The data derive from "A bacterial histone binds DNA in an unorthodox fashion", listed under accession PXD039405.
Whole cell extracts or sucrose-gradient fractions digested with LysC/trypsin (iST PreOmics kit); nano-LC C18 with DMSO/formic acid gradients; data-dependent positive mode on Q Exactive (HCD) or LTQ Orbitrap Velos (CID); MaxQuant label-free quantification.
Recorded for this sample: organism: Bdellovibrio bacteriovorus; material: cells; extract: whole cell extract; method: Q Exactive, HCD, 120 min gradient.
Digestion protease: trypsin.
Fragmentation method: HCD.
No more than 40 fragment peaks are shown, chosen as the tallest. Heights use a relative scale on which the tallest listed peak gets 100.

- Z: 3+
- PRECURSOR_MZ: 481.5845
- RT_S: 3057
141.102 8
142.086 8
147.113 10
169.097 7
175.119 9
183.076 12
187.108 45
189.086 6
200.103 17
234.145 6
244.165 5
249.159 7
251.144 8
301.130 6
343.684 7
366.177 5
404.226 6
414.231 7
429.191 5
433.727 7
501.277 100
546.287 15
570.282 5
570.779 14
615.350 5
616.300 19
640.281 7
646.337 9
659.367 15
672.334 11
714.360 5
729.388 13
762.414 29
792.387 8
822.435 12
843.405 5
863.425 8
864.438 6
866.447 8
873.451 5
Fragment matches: 175.119 (y1) | 251.144 (y5^2) | 301.130 (YH internal) | 366.177 (HID internal) | 404.226 (y4) | 414.231 (b3) | 429.191 (QYH internal) | 433.727 (y8^2) | 501.277 (y5) | 570.282 (y10-H2O^2) | 570.779 (y10-NH3^2) | 616.300 (y6) | 672.334 (y11^2) | 714.360 (b5) | 729.388 (y7) | 866.447 (y8)
Likeliest peptide: VK(cm)QYHIDPSAAR (leaning, 70%)